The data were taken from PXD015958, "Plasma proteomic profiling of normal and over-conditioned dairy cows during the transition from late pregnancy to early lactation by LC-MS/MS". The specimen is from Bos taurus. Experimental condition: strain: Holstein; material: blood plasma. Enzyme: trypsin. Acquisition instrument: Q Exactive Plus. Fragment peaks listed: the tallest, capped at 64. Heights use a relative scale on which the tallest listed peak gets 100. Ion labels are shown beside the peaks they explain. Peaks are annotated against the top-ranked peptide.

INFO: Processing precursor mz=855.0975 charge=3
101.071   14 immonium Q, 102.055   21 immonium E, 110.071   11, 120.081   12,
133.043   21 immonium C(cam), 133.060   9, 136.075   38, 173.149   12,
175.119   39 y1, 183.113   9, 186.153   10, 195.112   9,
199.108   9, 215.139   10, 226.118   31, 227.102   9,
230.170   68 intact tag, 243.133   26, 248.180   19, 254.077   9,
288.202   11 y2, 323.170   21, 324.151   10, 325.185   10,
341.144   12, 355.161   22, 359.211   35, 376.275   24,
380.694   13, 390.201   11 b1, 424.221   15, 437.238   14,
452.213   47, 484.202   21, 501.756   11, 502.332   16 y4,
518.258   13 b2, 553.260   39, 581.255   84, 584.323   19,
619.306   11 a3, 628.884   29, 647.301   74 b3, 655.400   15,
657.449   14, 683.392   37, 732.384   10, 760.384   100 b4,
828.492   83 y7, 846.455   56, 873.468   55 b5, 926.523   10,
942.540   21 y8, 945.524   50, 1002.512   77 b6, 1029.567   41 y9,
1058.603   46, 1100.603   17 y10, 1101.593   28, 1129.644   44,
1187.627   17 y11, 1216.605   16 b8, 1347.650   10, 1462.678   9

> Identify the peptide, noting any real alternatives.
(+229.16)-C(+57.02)QEILEVDC(+57.02)SASNPTQTLLR
Probability correct: 0.99

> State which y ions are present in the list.
y1, y2, y4, y7, y8, y9, y10 and y11.

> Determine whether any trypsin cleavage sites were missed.
The peptide contains none.